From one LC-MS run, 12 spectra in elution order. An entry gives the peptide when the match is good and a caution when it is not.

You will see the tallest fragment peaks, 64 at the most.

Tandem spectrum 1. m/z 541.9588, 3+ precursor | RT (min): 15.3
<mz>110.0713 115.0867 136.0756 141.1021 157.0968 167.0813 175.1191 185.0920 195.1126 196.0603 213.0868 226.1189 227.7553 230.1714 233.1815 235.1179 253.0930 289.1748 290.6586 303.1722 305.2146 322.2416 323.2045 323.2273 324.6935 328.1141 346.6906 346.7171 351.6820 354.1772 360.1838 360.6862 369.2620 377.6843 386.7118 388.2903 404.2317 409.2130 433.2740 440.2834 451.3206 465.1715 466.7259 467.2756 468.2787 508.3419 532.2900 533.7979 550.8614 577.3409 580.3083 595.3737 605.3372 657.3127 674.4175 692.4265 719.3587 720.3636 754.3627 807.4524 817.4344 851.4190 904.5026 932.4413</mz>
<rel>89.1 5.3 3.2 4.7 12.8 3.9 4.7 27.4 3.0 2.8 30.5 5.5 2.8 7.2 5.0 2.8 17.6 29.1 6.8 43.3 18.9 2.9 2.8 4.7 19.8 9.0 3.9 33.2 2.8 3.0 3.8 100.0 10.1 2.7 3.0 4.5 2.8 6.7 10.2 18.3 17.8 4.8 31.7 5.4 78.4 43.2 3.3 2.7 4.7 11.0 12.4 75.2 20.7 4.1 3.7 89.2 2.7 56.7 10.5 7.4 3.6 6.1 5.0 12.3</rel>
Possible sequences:
* (+304.21)-YHDPDPSGK(+304.21): firm, 99%
Elemental formula: C60[13C]14H112N14[15N]4O22
Theoretical neutral mass: 1622.8550 Da
Peak identities: 360.6862: b_3++, 692.4265: y_4, 110.0713: imm. H, 468.2787: b_1, 595.3737: y_3, 720.3636: b_3, 303.1722: b_2++, 508.3419: y_2, 346.7171: y_4++, 466.7259: b_5++, 213.0868: int DP, 185.0920: int PS, 605.3372: b_2, 305.2146: tag ion, 440.2834: a_1, 451.3206: y_1, 253.0930: int HD, 157.0968: int PS-CO, 932.4413: b_5, 577.3409: a_2, 328.1141: int DPD, 807.4524: y_5, 409.2130: b_4++, 904.5026: y_6, 465.1715: int HDPD, 167.0813: int PS-H2O, 674.4175: y_4-H2O, 136.0756: imm. Y, 351.6820: b_3-H2O++, 404.2317: y_5++

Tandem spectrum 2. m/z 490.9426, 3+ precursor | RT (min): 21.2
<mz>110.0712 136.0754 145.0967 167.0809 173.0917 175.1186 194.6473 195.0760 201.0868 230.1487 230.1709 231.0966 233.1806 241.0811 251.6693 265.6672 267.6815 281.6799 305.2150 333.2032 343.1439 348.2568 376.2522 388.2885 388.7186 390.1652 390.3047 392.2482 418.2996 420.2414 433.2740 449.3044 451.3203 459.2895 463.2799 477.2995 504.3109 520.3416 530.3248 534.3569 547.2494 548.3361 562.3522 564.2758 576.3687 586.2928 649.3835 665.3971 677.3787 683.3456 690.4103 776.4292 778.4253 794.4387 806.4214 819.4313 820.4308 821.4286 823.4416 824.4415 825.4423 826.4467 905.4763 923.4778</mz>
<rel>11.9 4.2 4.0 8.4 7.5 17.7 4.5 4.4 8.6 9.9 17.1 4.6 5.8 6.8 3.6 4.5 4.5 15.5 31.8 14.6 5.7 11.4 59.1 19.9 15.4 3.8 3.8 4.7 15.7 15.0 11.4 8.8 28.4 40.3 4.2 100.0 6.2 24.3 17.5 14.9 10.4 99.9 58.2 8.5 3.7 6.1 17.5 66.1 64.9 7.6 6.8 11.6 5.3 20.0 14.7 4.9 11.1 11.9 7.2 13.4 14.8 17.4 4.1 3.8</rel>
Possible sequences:
* (+304.21)-ATAEEMT(-18.01)K(+304.21): good, 90%
Elemental formula: C51[13C]14H109N11[15N]4O20S
Theoretical neutral mass: 1469.8045 Da
Peak identities: 477.2995: b_2, 548.3361: b_3, 665.3971: y_3, 677.3787: b_4, 376.2522: b_1, 459.2895: b_2-H2O, 305.2150: tag ion, 451.3203: y_1, 520.3416: a_3, 794.4387: y_4, 530.3248: b_3-H2O, 649.3835: a_4, 388.7186: y_4-H2O++, 534.3569: y_2, 806.4214: b_5, 333.2032: y_3++, 776.4292: y_4-H2O, 348.2568: a_1, 449.3044: a_2, 201.0868: int AE, 173.0917: int TA, 778.4253: a_5, 267.6815: y_2++, 905.4763: y_5-H2O, 145.0967: int TA-CO, 923.4778: y_5

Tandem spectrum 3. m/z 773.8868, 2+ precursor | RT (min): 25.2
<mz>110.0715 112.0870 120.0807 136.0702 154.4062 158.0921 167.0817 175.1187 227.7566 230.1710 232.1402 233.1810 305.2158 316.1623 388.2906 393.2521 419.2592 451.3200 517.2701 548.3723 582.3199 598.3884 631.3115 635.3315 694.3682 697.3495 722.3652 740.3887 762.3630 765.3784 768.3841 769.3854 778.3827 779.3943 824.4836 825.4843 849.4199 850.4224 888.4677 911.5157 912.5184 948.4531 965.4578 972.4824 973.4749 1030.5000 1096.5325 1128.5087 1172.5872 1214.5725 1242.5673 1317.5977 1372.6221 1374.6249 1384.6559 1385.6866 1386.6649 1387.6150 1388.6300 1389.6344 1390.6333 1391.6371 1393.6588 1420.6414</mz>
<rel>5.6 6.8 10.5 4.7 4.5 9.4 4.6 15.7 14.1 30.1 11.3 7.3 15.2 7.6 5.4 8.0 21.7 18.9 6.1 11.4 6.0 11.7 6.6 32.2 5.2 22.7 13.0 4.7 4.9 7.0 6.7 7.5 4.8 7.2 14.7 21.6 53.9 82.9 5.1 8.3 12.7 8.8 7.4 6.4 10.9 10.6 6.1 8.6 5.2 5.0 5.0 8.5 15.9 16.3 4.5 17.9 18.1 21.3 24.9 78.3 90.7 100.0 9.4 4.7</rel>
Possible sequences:
* (+304.21)-NYDAFGGPSTGR via the M+1 peak: firm, 99%
Elemental formula: C61[13C]7H101N17[15N]2O22
Theoretical neutral mass: 1544.7544 Da
Peak identities: 850.4224: y_9 isotope, 849.4199: y_9, 697.3495: b_3, 419.2592: b_1, 175.1187: y_1, 305.2158: tag ion, 232.1402: y_2, 120.0807: imm. F, 158.0921: y_1-NH3, 316.1623: y_7++, 769.3854: b_4 isotope, 112.0870: imm. R-NH3, 768.3841: b_4, 631.3115: y_7, 972.4824: b_6, 517.2701: y_5, 582.3199: b_2, 778.3827: y_8, 740.3887: a_4

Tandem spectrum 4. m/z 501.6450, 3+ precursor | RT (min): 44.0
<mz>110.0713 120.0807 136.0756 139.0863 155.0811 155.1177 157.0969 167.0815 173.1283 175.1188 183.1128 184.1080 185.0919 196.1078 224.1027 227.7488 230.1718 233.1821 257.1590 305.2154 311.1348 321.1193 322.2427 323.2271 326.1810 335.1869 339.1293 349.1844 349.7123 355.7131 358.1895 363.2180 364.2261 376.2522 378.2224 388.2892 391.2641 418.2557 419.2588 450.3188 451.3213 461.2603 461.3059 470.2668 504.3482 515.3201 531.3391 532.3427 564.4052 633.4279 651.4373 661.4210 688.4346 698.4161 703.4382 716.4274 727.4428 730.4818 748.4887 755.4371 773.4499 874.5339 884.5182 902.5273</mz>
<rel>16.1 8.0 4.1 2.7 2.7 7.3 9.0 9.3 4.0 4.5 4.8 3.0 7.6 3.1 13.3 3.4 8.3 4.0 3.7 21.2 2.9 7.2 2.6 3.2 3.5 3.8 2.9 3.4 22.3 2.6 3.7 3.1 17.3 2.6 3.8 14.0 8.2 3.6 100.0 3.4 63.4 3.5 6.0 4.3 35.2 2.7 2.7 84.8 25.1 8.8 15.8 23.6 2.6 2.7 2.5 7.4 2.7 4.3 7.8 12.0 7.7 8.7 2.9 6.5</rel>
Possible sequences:
* (+304.21)-NLPS(-18.01)GPSLK(+304.21): fair, 65%
* (+304.21)-NLPSGPS(-18.01)LK(+304.21): speculative, 15%
Positional isomers that this scan does not fully resolve.
Peak identities, assuming the first: 419.2588: b_1, 532.3427: b_2, 451.3213: y_1, 504.3482: a_2, 564.4052: y_2, 305.2154: tag ion, 651.4373: y_3, 224.1027: int PS(-18.01)G, 755.4371: b_5, 167.0815: int PS(-18.01), 157.0969: int PS-CO, 633.4279: y_3-H2O, 874.5339: y_6, 391.2641: a_1, 748.4887: y_4, 185.0919: int PS, 730.4818: y_4-H2O, 311.1348: int S(-18.01)GPS, 698.4161: b_4, 155.0811: int GP, 727.4428: a_5, 139.0863: int PS(-18.01)-CO, 515.3201: b_2-NH3

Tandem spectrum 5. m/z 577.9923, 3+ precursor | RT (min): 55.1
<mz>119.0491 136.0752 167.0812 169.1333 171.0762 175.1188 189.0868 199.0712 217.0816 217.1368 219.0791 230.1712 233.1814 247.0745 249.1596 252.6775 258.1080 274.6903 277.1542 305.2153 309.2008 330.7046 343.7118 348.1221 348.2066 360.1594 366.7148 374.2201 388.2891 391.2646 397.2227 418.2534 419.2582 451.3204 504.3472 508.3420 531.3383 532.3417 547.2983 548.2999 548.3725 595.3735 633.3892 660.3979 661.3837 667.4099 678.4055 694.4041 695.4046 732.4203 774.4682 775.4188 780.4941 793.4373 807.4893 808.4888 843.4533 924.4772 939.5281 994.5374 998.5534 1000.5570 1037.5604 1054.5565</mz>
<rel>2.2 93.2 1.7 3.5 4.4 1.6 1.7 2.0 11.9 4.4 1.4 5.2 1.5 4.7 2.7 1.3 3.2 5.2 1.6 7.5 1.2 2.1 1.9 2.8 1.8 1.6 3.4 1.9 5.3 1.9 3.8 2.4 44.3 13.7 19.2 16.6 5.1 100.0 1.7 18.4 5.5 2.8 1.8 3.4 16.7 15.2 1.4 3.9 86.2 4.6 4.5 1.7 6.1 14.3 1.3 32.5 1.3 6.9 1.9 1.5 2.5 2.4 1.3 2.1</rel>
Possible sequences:
* (+304.21)-NIYLMDT(-18.01)SGK(+304.21): good, 85%
Elemental formula: C65[13C]14H128N14[15N]4O22S
Theoretical neutral mass: 1730.9522 Da
Peak identities: 532.3417: b_2, 136.0752: imm. Y, 695.4046: b_3, 419.2582: b_1, 808.4888: b_4, 504.3472: a_2, 661.3837: y_4-NH3, 508.3420: y_2, 667.4099: a_3, 793.4373: y_5, 451.3204: y_1, 305.2153: tag ion, 924.4772: y_6, 780.4941: a_4, 247.0745: int MD, 171.0762: int T(-18.01)S, 397.2227: y_5++, 660.3979: y_4-H2O, 595.3735: y_3, 249.1596: int IY-CO, 330.7046: y_4-H2O++, 1054.5565: b_6, 199.0712: int DT(-18.01), 391.2646: a_1, 939.5281: b_5, 360.1594: int LMD, 277.1542: int IY, 678.4055: y_4, 219.0791: int MD-CO, 1037.5604: y_7

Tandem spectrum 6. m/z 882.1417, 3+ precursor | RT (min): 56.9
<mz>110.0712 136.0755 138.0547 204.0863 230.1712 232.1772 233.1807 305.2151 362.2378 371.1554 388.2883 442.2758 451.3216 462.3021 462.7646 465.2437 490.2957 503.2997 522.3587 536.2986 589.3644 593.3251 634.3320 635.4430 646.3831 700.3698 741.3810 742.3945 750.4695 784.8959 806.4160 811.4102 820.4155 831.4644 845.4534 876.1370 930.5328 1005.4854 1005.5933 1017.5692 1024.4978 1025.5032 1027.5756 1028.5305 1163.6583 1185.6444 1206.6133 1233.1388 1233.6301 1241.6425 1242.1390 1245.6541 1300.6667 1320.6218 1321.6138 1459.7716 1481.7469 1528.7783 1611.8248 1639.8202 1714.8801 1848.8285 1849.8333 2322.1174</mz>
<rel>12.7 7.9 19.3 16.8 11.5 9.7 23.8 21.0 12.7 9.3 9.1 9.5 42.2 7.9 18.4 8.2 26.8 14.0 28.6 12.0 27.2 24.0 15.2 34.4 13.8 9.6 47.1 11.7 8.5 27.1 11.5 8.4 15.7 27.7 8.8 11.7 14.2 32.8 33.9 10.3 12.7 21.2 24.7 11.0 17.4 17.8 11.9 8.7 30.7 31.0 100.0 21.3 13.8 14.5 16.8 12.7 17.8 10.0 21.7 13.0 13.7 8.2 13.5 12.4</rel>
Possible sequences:
* (+304.21)-GQVGGQVSVEVDSAPGTDLAK(+304.21) and a sodium ion in place of a proton (+21.982 Da), position not fixed by the fragments: good, 90%
Peak identities: 451.3216: y_1, 635.4430: y_3, 1005.5933: y_7, 522.3587: y_2, 831.4644: b_6, 589.3644: b_3, 490.2957: b_2, 1611.8248: a_14, 305.2151: tag ion, 1481.7469: b_12, 1163.6583: y_9, 930.5328: b_7, 503.2997: y_7++, 1300.6667: y_10, 646.3831: b_4, 1714.8801: y_14, 1639.8202: b_14, 362.2378: b_1, 876.1370: parent-H2O+++, 1028.5305: y_18++, 1017.5692: b_8, 1528.7783: y_12, 700.3698: y_11++, 371.1554: int PGTD, 750.4695: y_4, 462.3021: a_2

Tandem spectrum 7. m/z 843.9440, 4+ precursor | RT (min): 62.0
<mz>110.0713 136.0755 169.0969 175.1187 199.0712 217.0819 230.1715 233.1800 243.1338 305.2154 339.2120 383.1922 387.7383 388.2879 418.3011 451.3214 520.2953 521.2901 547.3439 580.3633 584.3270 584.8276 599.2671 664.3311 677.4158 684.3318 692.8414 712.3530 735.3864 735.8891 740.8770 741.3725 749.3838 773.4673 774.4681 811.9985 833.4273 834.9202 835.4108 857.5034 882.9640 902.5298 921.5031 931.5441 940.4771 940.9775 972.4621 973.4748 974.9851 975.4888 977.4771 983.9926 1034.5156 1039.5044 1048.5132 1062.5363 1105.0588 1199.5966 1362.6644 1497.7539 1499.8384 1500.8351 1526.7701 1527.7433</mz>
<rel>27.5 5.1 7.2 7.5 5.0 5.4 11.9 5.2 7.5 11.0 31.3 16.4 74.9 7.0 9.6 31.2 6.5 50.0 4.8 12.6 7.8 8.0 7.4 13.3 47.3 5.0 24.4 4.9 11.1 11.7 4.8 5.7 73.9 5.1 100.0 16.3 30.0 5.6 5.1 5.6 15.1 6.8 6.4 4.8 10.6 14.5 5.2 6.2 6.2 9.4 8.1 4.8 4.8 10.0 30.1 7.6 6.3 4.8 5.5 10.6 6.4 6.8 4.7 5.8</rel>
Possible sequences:
* (+304.21)-TDPGTATNHQGLPAVDSEILEM(+15.99)PPEK(+304.21) via the M+1 peak: good, 90%
Elemental formula: C133[13C]14H237N33[15N]4O50S
Theoretical neutral mass: 3370.7212 Da
Peak identities: 774.4681: y_4, 387.7383: y_4++, 749.3838: b_12++, 521.2901: b_2, 677.4158: y_3, 339.2120: y_3++, 451.3214: y_1, 1048.5132: b_18++, 833.4273: b_14++, 110.0713: imm. H, 692.8414: b_11++, 383.1922: int PAVD, 882.9640: b_15++, 940.9775: b_16++ isotope, 664.3311: b_10++, 580.3633: y_2, 305.2154: tag ion, 1497.7539: b_12, 940.4771: b_16++, 1039.5044: b_18-H2O++, 975.4888: b_17-NH3++, 1062.5363: b_8, 243.1338: int EI, 599.2671: int PAVDSE, 169.0969: int PA, 921.5031: y_5, 1105.0588: b_19++, 974.9851: b_17-H2O++, 741.3725: b_12-NH3++ isotope, 857.5034: y_5-CH4SO, 217.0819: int SE, 684.3318: b_11-NH3++, 199.0712: int SE-H2O, 740.8770: b_12-NH3++, 983.9926: b_17++, 1199.5966: b_9

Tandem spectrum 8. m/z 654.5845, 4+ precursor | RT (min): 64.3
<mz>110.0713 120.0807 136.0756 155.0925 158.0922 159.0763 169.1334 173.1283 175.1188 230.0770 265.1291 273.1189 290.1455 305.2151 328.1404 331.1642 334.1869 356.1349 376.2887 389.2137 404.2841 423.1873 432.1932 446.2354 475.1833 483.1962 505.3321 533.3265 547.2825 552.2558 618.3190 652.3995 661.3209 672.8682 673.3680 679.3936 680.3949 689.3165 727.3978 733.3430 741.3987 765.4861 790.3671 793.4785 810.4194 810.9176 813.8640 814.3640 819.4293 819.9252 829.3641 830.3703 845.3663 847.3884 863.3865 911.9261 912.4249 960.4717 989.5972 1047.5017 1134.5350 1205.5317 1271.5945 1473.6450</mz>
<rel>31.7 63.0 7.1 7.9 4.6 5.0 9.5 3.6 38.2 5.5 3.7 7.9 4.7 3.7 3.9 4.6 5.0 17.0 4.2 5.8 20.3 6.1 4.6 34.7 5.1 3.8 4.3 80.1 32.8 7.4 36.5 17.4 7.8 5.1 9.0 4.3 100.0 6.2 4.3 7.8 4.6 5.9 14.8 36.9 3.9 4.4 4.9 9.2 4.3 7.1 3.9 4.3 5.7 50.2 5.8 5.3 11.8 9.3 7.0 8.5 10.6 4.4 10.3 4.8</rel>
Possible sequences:
* (+304.21)-VEFLPVHW(+31.99)HSSLGGDATGVDR: good, 90%
Elemental formula: C110[13C]7H176N30[15N]2O36
Theoretical neutral mass: 2614.3101 Da
Peak identities: 680.3949: b_3, 533.3265: b_2, 120.0807: imm. F, 847.3884: y_9, 175.1188: y_1, 793.4785: b_4, 618.3190: y_6, 446.2354: y_4, 547.2825: y_5, 110.0713: imm. H, 404.2841: b_1, 652.3995: a_3, 356.1349: int HW(+31.99), 790.3671: y_8, 1134.5350: y_12, 1271.5945: y_13, 960.4717: y_10, 814.3640: y_15++ isotope, 1047.5017: y_11, 273.1189: y_2-NH3, 733.3430: y_7, 552.2558: int PVHW(+31.99), 819.9252: b_11-H2O++ isotope, 989.5972: b_6, 689.3165: int PVHW(+31.99)H, 765.4861: a_4, 389.2137: y_3, 230.0770: int GGD, 911.9261: y_17++, 672.8682: b_8++, 334.1869: int PVH, 159.0763: int TG, 813.8640: y_15++, 290.1455: y_2, 158.0922: y_1-NH3, 741.3987: b_9++, 819.4293: b_11-H2O++, 830.3703: y_9-NH3, 505.3321: a_2, 376.2887: a_1, 328.1404: int HW(+31.99)-CO, 305.2151: tag ion

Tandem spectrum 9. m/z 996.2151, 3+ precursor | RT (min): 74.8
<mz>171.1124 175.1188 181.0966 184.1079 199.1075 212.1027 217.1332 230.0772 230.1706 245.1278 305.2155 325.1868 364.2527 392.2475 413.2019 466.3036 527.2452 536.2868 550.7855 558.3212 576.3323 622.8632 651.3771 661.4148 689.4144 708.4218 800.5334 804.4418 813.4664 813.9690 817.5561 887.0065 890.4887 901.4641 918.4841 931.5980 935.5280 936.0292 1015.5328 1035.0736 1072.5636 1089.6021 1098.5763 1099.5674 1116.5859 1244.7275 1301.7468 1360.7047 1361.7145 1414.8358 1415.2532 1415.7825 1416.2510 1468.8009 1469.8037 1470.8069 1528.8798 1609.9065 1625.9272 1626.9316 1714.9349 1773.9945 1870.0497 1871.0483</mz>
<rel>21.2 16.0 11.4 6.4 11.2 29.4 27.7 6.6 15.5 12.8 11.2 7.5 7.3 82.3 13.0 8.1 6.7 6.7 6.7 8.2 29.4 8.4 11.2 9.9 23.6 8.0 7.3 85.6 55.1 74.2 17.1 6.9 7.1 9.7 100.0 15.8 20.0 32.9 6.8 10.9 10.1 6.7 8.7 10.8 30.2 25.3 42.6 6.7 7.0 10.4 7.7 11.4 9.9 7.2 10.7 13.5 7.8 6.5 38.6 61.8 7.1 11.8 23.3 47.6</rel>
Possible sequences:
* (+304.21)-SPSLDNPTPFPNLGPSENPLK(+304.21)R via the M+1 peak: firm, 99%
Elemental formula: C121[13C]14H215N31[15N]4O40
Theoretical neutral mass: 2984.6217 Da
Peak identities: 918.4841: b_6, 804.4418: b_5, 392.2475: b_1, 813.9690: y_12++ isotope, 1626.9316: y_12 isotope, 813.4664: y_12++, 1871.0483: y_14 isotope, 1301.7468: y_9, 1625.9272: y_12, 936.0292: y_14++ isotope, 1116.5859: b_8, 212.1027: int NP, 576.3323: b_3, 217.1332: int PF-CO, 1244.7275: y_8, 689.4144: b_4, 1870.0497: y_14, 171.1124: int LG, 935.5280: y_14++, 817.5561: y_4, 175.1188: y_1, 931.5980: y_5, 413.2019: int PSLD, 245.1278: int PF, 181.0966: int PT-H2O, 651.3771: y_9++, 199.1075: int PT, 305.2155: tag ion, 1099.5674: b_8-NH3, 1414.8358: y_10, 661.4148: a_4, 901.4641: b_6-NH3, 1098.5763: b_8-H2O, 622.8632: y_8++, 558.3212: b_3-H2O, 466.3036: y_5++, 1528.8798: y_11, 325.1868: int PNL, 364.2527: a_1, 800.5334: y_4-NH3, 890.4887: a_6, 1361.7145: b_10 isotope, 887.0065: y_13++, 1015.5328: b_7, 527.2452: int PSLDN, 1360.7047: b_10, 230.0772: int DN, 184.1079: int NP-CO

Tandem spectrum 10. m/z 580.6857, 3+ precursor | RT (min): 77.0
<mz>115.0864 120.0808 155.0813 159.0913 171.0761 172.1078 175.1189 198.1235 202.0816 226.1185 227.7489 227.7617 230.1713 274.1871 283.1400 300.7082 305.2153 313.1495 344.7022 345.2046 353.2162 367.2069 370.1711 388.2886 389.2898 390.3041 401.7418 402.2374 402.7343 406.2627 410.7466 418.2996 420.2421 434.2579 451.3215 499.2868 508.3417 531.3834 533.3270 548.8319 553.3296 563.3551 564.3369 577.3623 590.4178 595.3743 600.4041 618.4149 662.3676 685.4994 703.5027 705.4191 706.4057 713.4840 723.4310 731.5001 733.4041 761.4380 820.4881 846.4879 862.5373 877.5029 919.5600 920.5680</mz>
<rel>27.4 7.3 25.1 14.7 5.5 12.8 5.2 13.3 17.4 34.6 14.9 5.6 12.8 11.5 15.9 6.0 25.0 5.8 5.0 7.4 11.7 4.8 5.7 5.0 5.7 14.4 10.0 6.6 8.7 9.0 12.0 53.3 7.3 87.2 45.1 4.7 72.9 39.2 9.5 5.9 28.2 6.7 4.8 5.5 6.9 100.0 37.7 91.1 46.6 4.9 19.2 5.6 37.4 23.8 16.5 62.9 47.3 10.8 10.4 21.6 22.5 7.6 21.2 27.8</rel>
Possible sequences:
* (+304.21)-ILSLMGPQSGK(+304.21) via the M+1 peak: firm, 99%
Elemental formula: C65[13C]14H137N15[15N]4O21S
Theoretical neutral mass: 1738.0308 Da
Peak identities: 595.3743: y_3, 618.4149: b_3, 508.3417: y_2, 731.5001: b_4, 418.2996: b_1, 451.3215: y_1, 531.3834: b_2, 600.4041: b_3-H2O, 706.4057: y_4-NH3, 226.1185: int PQ, 920.5680: b_6 isotope, 155.0813: int GP, 305.2153: tag ion, 713.4840: b_4-H2O, 862.5373: b_5, 919.5600: b_6, 703.5027: a_4, 723.4310: y_4, 283.1400: int GPQ, 390.3041: a_1, 198.1235: int PQ-CO, 410.7466: y_5++, 353.2162: y_4-H2O++, 820.4881: y_5, 401.7418: y_5-H2O++, 877.5029: y_6, 590.4178: a_3, 402.2374: y_5-NH3++, 313.1495: int PQS, 370.1711: int GPQS, 705.4191: y_4-H2O, 577.3623: y_3-H2O

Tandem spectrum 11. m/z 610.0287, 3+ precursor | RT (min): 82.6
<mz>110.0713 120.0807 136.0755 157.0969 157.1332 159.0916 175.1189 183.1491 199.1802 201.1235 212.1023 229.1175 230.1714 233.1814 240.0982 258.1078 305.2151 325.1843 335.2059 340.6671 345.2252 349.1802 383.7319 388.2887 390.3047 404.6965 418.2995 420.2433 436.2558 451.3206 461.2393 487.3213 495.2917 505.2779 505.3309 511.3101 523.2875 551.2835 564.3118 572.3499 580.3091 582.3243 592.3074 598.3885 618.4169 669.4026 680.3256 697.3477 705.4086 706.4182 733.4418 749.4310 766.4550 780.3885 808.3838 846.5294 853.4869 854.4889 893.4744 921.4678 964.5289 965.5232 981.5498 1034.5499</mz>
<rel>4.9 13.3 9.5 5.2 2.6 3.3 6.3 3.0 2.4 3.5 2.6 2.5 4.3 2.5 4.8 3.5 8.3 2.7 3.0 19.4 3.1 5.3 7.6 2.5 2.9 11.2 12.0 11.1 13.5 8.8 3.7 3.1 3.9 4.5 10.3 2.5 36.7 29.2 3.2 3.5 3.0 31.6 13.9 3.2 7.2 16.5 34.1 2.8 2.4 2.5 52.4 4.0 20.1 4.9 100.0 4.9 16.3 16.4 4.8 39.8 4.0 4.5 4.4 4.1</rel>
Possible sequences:
* (+304.21)-LSLDIQSPPNIGLR via the M+1 peak: firm, 99%
Elemental formula: C75[13C]7H140N20[15N]2O24
Theoretical neutral mass: 1826.0586 Da
Peak identities: 733.4418: b_4, 766.4550: y_7, 669.4026: y_6, 854.4889: y_8 isotope, 853.4869: y_8, 418.2995: b_1, 505.3309: b_2, 305.2151: tag ion, 383.7319: y_7++, 618.4169: b_3, 175.1189: y_1, 846.5294: b_5, 981.5498: y_9, 964.5289: y_9-NH3, 749.4310: y_7-NH3, 495.2917: int PNIGL, 572.3499: y_5, 345.2252: y_3, 487.3213: b_2-H2O, 335.2059: y_6++, 390.3047: a_1, 325.1843: int PNI

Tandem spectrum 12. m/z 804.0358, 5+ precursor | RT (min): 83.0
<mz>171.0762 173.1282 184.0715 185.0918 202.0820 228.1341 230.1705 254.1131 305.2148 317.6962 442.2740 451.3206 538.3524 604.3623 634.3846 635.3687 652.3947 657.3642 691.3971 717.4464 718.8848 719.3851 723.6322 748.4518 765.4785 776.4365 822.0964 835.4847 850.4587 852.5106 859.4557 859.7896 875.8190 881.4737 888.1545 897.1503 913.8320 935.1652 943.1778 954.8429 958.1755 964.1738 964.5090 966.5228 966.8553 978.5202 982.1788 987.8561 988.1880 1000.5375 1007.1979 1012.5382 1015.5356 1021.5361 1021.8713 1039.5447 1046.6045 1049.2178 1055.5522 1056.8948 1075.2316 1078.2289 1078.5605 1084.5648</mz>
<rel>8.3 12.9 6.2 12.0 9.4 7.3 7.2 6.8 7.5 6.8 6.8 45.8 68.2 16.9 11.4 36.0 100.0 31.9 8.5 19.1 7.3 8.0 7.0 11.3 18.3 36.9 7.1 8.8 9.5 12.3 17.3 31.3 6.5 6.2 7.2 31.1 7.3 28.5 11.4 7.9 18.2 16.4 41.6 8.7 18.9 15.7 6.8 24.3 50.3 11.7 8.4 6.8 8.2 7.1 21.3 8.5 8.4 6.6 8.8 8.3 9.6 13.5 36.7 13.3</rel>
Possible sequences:
* (+304.21)-GIEILTDM(+15.99)SRPVELSDRETLLNSATTSLNSK(+304.21) via the M+1 peak: good, 85%
* (+304.21)-GIEILTDM(+15.99)SRPVELSDRETLLN(+0.98)SATTSLNSK(+304.21): speculative, 15%
Either deamidation, or the instrument picked a heavier isotope.
Elemental formula: C158[13C]14H294N42[15N]4O60S
Theoretical neutral mass: 4014.1440 Da
Peak identities, assuming the first: 652.3947: y_3, 538.3524: y_2, 988.1880: b_24+++ isotope, 451.3206: y_1, 964.5090: b_23+++ isotope, 635.3687: y_3-NH3, 859.7896: b_20+++ isotope, 897.1503: b_21+++, 935.1652: b_22+++, 987.8561: b_24+++, 1021.8713: b_25+++ isotope, 717.4464: b_4, 765.4785: y_4, 859.4557: b_20+++, 604.3623: b_3, 964.1738: b_23+++, 852.5106: y_5, 634.3846: y_3-H2O, 748.4518: y_4-NH3, 202.0820: int NS, 835.4847: y_5-NH3, 1046.6045: b_7, 719.3851: b_10++ isotope, 305.2148: tag ion, 718.8848: b_10++, 228.1341: int LN, 1021.5361: b_25+++, 317.6962: y_3-H2O++, 184.0715: int NS-H2O, 881.4737: b_13++

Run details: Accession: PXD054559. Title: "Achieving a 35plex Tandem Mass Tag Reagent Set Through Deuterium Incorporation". Origin (species): Homo sapiens. Experimental condition: material: cells. Protein digestion was performed with trypsin. Fragmentation by HCD.